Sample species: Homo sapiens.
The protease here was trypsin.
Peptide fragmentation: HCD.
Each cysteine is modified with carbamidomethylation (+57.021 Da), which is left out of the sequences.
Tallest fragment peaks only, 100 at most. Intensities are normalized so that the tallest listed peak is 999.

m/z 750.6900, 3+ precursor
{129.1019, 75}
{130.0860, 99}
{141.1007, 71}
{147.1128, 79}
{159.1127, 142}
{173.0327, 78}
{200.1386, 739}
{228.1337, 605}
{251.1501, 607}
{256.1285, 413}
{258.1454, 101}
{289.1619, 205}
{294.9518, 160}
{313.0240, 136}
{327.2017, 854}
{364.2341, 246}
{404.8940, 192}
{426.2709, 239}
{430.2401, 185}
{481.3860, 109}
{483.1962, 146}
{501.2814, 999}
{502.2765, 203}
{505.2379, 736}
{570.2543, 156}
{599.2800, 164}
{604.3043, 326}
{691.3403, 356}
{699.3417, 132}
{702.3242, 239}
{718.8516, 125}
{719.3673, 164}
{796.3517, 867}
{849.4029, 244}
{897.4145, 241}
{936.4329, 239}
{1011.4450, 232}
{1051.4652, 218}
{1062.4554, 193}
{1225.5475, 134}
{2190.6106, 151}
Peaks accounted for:
- 289.1619: y2
- 505.2379: y4
- 604.3043: y5
- 691.3403: y6
- 849.4029: y8
- 936.4329: y9
- 1051.4652: y10
- 1225.5475: y12
- 228.1337: b2
- 327.2017: b3
- 426.2709: b4
- 200.1386: a2
Sequences that fit:
1. NLVVVNQQESSDSGTSVSENR with an M+1 precursor | 75%
2. NLVVVN[+0.9840]QQESSDSGTSVSENR | 5%
Deamidation and a 13C precursor both add about 1 Da.
Measured neutral mass: 2249.048 Da (M+1 peak)